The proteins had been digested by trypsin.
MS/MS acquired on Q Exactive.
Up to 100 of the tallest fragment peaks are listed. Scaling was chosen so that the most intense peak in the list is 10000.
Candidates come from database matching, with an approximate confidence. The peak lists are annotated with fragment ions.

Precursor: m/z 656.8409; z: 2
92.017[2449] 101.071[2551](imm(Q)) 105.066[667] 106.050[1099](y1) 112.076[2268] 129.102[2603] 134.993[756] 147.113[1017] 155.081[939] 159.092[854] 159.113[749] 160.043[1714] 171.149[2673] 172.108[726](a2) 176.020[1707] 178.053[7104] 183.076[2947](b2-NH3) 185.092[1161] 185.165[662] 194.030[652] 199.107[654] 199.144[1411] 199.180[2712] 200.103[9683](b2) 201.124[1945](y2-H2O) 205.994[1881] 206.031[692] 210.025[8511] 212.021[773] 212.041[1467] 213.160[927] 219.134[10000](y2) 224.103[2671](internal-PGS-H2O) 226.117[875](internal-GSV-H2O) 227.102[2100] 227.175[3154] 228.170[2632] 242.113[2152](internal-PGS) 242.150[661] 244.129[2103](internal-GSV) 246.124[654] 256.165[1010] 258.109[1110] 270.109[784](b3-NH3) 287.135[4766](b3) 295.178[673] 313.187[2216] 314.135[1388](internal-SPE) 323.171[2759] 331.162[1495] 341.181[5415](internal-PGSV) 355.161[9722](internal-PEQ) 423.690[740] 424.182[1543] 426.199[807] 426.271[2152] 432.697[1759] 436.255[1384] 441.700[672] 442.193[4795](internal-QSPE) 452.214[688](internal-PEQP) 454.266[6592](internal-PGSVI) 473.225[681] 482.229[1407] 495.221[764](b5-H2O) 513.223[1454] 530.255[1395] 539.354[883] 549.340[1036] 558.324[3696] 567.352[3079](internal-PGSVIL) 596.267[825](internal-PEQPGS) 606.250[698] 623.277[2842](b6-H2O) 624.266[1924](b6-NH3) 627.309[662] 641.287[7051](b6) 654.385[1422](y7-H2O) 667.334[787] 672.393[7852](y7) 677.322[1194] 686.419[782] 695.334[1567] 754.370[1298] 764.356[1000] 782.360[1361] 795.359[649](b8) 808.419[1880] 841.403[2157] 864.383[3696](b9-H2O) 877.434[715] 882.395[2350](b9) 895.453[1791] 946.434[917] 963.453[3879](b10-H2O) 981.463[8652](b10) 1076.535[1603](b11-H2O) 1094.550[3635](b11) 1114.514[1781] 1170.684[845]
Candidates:
#1 AQSPEQPGSVILS (confidence 99%)
Mods: none; Monoisotopic mass: 1311.6670 Da; Error: +0.2 ppm; Intensity explained: 54%; Bonds covered: 8 of 12; Peptide ends: one end was not made by the enzyme